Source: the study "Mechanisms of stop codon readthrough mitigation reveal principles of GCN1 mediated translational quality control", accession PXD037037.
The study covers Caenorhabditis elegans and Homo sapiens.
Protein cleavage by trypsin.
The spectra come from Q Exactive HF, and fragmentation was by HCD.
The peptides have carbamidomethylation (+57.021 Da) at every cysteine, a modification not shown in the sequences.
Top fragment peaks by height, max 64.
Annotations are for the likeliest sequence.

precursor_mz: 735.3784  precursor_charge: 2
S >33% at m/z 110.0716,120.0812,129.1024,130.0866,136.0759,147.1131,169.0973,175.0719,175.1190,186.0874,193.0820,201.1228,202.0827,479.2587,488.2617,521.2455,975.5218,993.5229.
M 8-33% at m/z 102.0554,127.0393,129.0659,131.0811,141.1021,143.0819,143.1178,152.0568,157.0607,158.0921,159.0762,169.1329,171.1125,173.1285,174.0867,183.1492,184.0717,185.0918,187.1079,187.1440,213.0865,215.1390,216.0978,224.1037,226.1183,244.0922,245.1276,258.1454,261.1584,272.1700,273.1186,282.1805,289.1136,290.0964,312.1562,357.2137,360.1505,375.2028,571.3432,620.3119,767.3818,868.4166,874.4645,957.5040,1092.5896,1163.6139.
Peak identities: 193.0820 -> y2 +SS, 357.2137 -> b3 +KLD, 571.3432 -> b5 +TI, 993.5229 -> b9, 1092.5896 -> b10 +V, 1163.6139 -> b11 +A, 175.0719 -> y2-H2O, 289.1136 -> y3-H2O, 290.0964 -> y3-NH3, 360.1505 -> y4-H2O, 874.4645 -> b8-H2O, 975.5218 -> b9-H2O, 488.2617 -> b9-H2O++, 273.1186 -> internal ANS, 136.0759 -> immonium Y
Candidate: KLDTIYGTTVANSS - 0.90
Calculated mass: 1468.7409 Da | Explained intensity: 26% | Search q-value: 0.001 | From protein: Large ribosomal subunit protein uL4 (rpl-4, O02056) | Location: 258-271 | Organism: Caenorhabditis elegans | Observed mass: 1468.742 Da | Specificity: one end was not made by the enzyme